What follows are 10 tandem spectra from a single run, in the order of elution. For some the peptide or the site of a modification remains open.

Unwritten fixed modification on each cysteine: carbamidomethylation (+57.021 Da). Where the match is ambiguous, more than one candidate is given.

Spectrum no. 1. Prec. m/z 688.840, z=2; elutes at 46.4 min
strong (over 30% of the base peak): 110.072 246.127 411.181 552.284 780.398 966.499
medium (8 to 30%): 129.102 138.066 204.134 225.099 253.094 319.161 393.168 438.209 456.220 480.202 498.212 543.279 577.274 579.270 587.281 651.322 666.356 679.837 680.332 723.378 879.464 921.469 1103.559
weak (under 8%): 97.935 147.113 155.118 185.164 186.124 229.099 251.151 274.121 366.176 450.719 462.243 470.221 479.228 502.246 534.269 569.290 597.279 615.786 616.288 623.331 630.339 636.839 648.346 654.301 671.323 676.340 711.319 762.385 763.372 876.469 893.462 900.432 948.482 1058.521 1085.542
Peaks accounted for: [(147.113, "y1 +K"), (204.134, "y2 +G"), (319.161, "y3 +D"), (456.220, "y4 +H"), (666.356, "y6 +PL"), (723.378, "y7 +G"), (780.398, "y8 +G"), (879.464, "y9 +V"), (966.499, "y10 +S"), (1103.559, "y11 +H"), (552.284, "y11²⁺"), (274.121, "b2 +CL"), (411.181, "b3 +H"), (498.212, "b4 +S"), (597.279, "b5 +V"), (654.301, "b6 +G"), (711.319, "b7 +G"), (1058.521, "b10 +PLH"), (587.281, "b11²⁺ +D"), (615.786, "b12²⁺ +G"), (129.102, "y1-H2O"), (186.124, "y2-H2O"), (438.209, "y4-H2O"), (648.346, "y6-H2O"), (762.385, "y8-H2O"), (763.372, "y8-NH3"), (948.482, "y10-H2O"), (1085.542, "y11-H2O"), (543.279, "y11-H2O²⁺"), (393.168, "b3-H2O"), (480.202, "b4-H2O"), (579.270, "b5-H2O"), (246.127, "a2"), (470.221, "a4"), (679.837, "precursor-H2O²⁺"), (680.332, "precursor-NH3²⁺"), (225.099, "internal HS"), (251.151, "internal LH"), (253.094, "internal HD"), (366.176, "internal LHD"), (110.072, "immonium H")]
Top candidate: CLHSVGGPLHDGK [0.99]
Mods: only the fixed ones
Chemical formula: C58H93N19O18S
Monoisotopic mass: 1375.6667 Da
Order not shown by the fragments: C1-L2, P8-L9

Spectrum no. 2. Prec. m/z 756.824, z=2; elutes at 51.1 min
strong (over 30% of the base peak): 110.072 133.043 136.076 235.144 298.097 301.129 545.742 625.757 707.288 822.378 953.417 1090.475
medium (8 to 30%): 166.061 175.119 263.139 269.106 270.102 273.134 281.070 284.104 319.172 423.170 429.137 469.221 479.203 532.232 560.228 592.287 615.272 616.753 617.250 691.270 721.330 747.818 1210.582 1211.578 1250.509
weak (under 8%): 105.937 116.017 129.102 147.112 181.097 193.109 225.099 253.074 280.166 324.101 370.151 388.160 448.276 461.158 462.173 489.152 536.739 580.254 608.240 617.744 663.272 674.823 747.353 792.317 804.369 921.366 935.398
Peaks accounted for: [(175.119, "y1 +R"), (319.172, "y3 +GS"), (479.203, "y4 +C"), (592.287, "y5 +I"), (721.330, "y6 +E"), (822.378, "y7 +T"), (953.417, "y8 +M"), (1090.475, "y9 +H"), (545.742, "y9²⁺"), (1250.509, "y10 +C"), (625.757, "y10²⁺"), (707.288, "y11²⁺ +Y"), (263.139, "b2 +VY"), (423.170, "b3 +C"), (560.228, "b4 +H"), (691.270, "b5 +M"), (792.317, "b6 +T"), (921.366, "b7 +E"), (462.173, "y4-NH3"), (804.369, "y7-H2O"), (536.739, "y9-H2O²⁺"), (616.753, "y10-H2O²⁺"), (617.250, "b10-H2O²⁺"), (235.144, "a2"), (532.232, "a4"), (663.272, "a5"), (747.818, "precursor-H2O²⁺"), (269.106, "internal HM"), (270.102, "internal CH-CO"), (298.097, "internal CH"), (324.101, "internal YC"), (370.151, "internal HMT"), (429.137, "internal CHM"), (461.158, "internal YCH"), (110.072, "immonium H"), (133.043, "immonium C(cam)"), (136.076, "immonium Y")]
Top candidate: VYCHMTEICGSR [0.99]
Mods: only the fixed ones
Chemical formula: C61H97N19O20S3
Monoisotopic mass: 1511.6319 Da
Order not shown by the fragments: G10-S11

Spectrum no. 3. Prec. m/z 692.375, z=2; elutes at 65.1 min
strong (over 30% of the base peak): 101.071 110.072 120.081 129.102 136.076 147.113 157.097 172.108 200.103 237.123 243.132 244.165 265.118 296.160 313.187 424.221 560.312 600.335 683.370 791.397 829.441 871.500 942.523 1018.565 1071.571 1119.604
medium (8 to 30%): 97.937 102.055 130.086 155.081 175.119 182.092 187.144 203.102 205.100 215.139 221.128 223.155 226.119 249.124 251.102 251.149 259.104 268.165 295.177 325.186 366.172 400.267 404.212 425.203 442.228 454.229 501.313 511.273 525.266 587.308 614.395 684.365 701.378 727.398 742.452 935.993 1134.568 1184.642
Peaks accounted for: [(147.113, "y1 +K"), (404.212, "y3 +QE"), (600.335, "y5 +PV"), (701.378, "y6 +T"), (829.441, "y8 +GA"), (942.523, "y9 +L"), (1071.571, "y10 +E"), (1184.642, "y11 +I"), (200.103, "b2 +QA"), (313.187, "b3 +I"), (442.228, "b4 +E"), (683.370, "b7 +LGA"), (129.102, "y1-H2O"), (130.086, "y1-NH3"), (182.092, "b2-H2O"), (295.177, "b3-H2O"), (296.160, "b3-NH3"), (424.221, "b4-H2O"), (425.203, "b4-NH3"), (101.071, "a1"), (172.108, "a2"), (215.139, "internal IE-CO"), (243.132, "internal IE"), (325.186, "internal PVQ"), (454.229, "internal PVQE"), (102.055, "immonium E")]
Top candidate: QAIELGATPVQEK [0.99]
Mods: none
Chemical formula: C60H102N16O21
Monoisotopic mass: 1382.7405 Da
Order not shown by the fragments: Q1-A2, G6-A7, P9-V10, Q11-E12

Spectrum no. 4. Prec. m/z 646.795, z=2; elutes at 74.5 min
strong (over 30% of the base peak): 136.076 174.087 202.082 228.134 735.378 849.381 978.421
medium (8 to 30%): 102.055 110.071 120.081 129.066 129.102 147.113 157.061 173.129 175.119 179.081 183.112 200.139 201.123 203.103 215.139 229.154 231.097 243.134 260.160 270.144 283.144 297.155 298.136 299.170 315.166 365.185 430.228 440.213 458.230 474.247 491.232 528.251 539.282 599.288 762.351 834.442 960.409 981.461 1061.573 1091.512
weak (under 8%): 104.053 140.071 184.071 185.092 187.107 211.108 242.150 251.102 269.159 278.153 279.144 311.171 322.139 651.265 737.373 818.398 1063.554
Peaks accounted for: [(147.113, "y1 +K"), (278.153, "y2 +M"), (365.185, "y3 +S"), (528.251, "y4 +Y"), (599.288, "y5 +A"), (762.351, "y6 +Y"), (849.381, "y7 +S"), (978.421, "y8 +E"), (1091.512, "y9 +L"), (202.082, "b2 +NS"), (315.166, "b3 +L"), (129.102, "y1-H2O"), (960.409, "y8-H2O"), (184.071, "b2-H2O"), (297.155, "b3-H2O"), (298.136, "b3-NH3"), (174.087, "a2"), (322.139, "internal SYA"), (102.055, "immonium E"), (104.053, "immonium M"), (136.076, "immonium Y")]
Top candidate: NSLESYAYSMK [0.99]
Mods: none
Chemical formula: C56H85N13O20S
Monoisotopic mass: 1291.5755 Da
Order not shown by the fragments: N1-S2

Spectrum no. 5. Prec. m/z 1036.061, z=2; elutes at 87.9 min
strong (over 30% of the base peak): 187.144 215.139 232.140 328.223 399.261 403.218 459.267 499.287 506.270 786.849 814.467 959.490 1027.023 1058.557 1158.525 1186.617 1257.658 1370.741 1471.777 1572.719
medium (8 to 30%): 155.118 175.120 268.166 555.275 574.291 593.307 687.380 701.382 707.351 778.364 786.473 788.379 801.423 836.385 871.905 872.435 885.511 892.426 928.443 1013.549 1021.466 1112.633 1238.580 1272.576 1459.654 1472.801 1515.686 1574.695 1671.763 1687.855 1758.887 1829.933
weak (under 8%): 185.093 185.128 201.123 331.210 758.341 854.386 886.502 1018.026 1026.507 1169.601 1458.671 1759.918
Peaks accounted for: [(175.120, "y1 +R"), (232.140, "y2 +G"), (331.210, "y3 +V"), (459.267, "y4 +Q"), (574.291, "y5 +D"), (687.380, "y6 +I"), (801.423, "y7 +N"), (959.490, "y9 +SA"), (1058.557, "y10 +V"), (1186.617, "y11 +Q"), (1257.658, "y12 +A"), (1370.741, "y13 +L"), (1471.777, "y14 +T"), (1687.855, "y16 +DT"), (1758.887, "y17 +A"), (1829.933, "y18 +A"), (499.287, "b5"), (701.382, "b7 +TT"), (814.467, "b8 +L"), (885.511, "b9 +A"), (1013.549, "b10 +Q"), (1112.633, "b11 +V"), (1169.601, "y11-NH3"), (786.473, "a8"), (185.128, "internal IA"), (187.144, "internal TL-CO"), (215.139, "internal TL")]
Top candidate: KIAADTTLAQVSANIDQVGR [0.99]
Mods: none
Chemical formula: C87H151N27O31
Monoisotopic mass: 2070.1069 Da
Order not shown by the fragments: K1-I2, S12-A13

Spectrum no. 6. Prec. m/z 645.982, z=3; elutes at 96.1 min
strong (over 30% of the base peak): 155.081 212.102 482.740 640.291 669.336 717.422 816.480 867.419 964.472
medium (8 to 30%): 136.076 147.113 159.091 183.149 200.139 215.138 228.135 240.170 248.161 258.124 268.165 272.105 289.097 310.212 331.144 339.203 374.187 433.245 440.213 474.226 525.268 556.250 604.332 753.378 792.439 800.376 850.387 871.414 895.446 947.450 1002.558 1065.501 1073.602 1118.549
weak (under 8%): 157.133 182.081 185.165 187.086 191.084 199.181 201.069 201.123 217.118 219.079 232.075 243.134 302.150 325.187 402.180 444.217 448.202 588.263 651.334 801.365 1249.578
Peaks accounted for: [(147.113, "y1 +K"), (248.161, "y2 +T"), (525.268, "y4 +NY"), (640.291, "y5 +D"), (753.378, "y6 +L"), (867.419, "y7 +N"), (964.472, "y8 +P"), (482.740, "y8²⁺"), (155.081, "b2 +GP"), (268.165, "b3 +I"), (339.203, "b4 +A"), (556.250, "b6 +CG"), (669.336, "b7 +I"), (800.376, "b8 +M"), (871.414, "b9 +A"), (850.387, "y7-NH3"), (947.450, "y8-NH3"), (474.226, "y8-NH3²⁺"), (1118.549, "y10-H2O"), (1249.578, "y11-H2O"), (651.334, "b7-H2O"), (240.170, "a3"), (200.139, "internal NL-CO"), (212.102, "internal PN"), (228.135, "internal NL"), (232.075, "internal AC"), (289.097, "internal ACG"), (302.150, "internal GIM"), (325.187, "internal PNL"), (331.144, "internal CGI"), (402.180, "internal IACG"), (440.213, "internal PNLD"), (136.076, "immonium Y")]
Top candidate: GPIACGIMATPNLDNYTK [0.99]
Mods: only the fixed ones
Chemical formula: C83H134N22O27S2
Monoisotopic mass: 1934.9230 Da
Order not shown by the fragments: G1-P2, C5-G6, N15-Y16
Probably co-isolated: MSAWVIQDTLK/2 at m/z 646.34, with b2 219.079, y5 604.332, y7 816.480, y8 1002.558, y9 1073.602

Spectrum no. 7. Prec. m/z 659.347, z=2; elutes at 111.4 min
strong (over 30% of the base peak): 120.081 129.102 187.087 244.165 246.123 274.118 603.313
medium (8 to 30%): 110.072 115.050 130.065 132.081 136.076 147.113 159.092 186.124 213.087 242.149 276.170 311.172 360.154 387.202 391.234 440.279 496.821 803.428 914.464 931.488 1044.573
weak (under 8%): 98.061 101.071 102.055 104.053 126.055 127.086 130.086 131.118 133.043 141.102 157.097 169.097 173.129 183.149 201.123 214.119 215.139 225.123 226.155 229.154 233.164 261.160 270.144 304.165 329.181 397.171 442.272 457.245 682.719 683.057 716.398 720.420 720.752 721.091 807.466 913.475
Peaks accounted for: [(147.113, "y1 +K"), (244.165, "y2 +P"), (391.234, "y3 +F"), (603.313, "y5 +PD"), (716.398, "y6 +I"), (803.428, "y7 +S"), (931.488, "y8 +Q"), (1044.573, "y9 +L"), (274.118, "b2 +SW"), (387.202, "b3 +L"), (129.102, "y1-H2O"), (130.086, "y1-NH3"), (226.155, "y2-H2O"), (913.475, "y8-H2O"), (914.464, "y8-NH3"), (457.245, "y8-H2O²⁺"), (246.123, "a2"), (173.129, "internal SI-CO"), (201.123, "internal SI"), (213.087, "internal PD"), (242.149, "internal LQ"), (311.172, "internal LQS-H2O"), (329.181, "internal LQS"), (360.154, "internal PDF"), (101.071, "immonium Q"), (120.081, "immonium F"), (159.092, "immonium W")]
Top candidate: SWLQSIPDFPK [0.99]
Mods: none
Chemical formula: C63H92N14O17
Monoisotopic mass: 1316.6765 Da
Order not shown by the fragments: S1-W2, P7-D8

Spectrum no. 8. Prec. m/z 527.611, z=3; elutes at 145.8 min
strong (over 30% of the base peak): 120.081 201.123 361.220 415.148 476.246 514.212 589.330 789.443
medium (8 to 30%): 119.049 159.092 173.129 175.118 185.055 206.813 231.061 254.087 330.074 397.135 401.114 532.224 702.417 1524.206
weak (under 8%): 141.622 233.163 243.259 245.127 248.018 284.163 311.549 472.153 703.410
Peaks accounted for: [(175.118, "y1 +R"), (361.220, "y3 +VS"), (476.246, "y4 +D"), (589.330, "y5 +L"), (702.417, "y6 +L"), (789.443, "y7 +S"), (231.061, "b2 +DD"), (532.224, "b5 +TTV"), (245.127, "y2-NH3"), (415.148, "b4-H2O"), (514.212, "b5-H2O"), (173.129, "internal TV-CO"), (201.123, "internal TV"), (120.081, "immonium F")]
Top candidate: DDTTVIFSLLDVSR [0.99]
Mods: none
Chemical formula: C69H113N17O25
Monoisotopic mass: 1579.8094 Da
Order not shown by the fragments: T3-V5, I6-F7, V12-S13

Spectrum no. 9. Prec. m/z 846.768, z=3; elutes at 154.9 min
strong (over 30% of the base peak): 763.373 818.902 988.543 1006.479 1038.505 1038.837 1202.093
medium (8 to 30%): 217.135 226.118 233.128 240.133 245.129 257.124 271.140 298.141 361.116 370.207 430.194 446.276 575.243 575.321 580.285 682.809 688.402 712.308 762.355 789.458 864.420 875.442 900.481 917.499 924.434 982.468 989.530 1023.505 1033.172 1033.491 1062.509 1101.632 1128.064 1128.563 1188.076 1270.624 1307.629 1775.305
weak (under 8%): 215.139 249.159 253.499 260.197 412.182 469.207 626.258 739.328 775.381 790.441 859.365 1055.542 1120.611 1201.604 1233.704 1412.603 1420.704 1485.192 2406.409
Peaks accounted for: [(260.197, "y2 +IK"), (446.276, "y3 +W"), (575.321, "y4 +E"), (688.402, "y5 +L"), (789.458, "y6 +T"), (917.499, "y7 +Q"), (988.543, "y8 +A"), (1101.632, "y9 +L"), (1062.509, "b10"), (900.481, "y7-NH3"), (249.159, "a2")]
Top candidate: IYGSAIVNEDPFMLAQTLEWIK [0.90]
Mods: none
Chemical formula: C118H180N26O34S
Monoisotopic mass: 2537.2876 Da
Order not shown by the fragments: I1-D10, P11-M13, I21-K22

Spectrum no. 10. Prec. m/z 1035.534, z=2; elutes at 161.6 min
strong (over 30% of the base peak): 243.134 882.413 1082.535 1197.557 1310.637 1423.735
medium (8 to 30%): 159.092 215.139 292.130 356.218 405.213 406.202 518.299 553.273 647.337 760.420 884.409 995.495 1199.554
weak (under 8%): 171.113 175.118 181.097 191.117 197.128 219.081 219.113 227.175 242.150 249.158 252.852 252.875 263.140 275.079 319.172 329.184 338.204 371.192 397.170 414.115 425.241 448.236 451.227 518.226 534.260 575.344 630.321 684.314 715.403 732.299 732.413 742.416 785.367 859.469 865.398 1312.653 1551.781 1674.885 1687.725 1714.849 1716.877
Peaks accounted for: [(175.118, "y1 +R"), (319.172, "y3 +GS"), (406.202, "y4 +S"), (553.273, "y5 +F"), (1082.535, "y10"), (1197.557, "y11 +D"), (1310.637, "y12 +L"), (1423.735, "y13 +L"), (1551.781, "y14 +Q"), (1714.849, "y15 +Y"), (243.134, "b2 +EL"), (356.218, "b3 +I"), (647.337, "b5 +YQ"), (760.420, "b6 +L"), (338.204, "b3-H2O"), (630.321, "b5-NH3"), (742.416, "b6-H2O"), (215.139, "a2"), (227.175, "internal LI"), (242.150, "internal QL"), (292.130, "internal YQ"), (405.213, "internal IYQ"), (518.299, "internal LIYQ")]
Top candidate: ELIYQLLDALPTM[Oxidation]FSGSR [0.55]; ELIYQLLDALP[Oxidation]TMFSGSR [0.40]
The doubt is over which residue is modified.

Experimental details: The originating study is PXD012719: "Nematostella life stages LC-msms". The biological material was derived from Nematostella vectensis. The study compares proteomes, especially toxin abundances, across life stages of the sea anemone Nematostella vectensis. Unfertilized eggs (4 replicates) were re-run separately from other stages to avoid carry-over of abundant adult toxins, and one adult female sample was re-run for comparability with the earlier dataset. Eggs dejellied with cysteine; lysis in 8 M urea/ammonium bicarbonate, DTT/iodoacetamide, trypsin digestion, C18 StageTip desalting; nanoUHPLC 180-min gradient on 50 cm PepMap C18, Q Exactive Plus, data-dependent top-15 HCD. Proteins were subjected to digestion with trypsin. The technique used to fragment the peptides was HCD.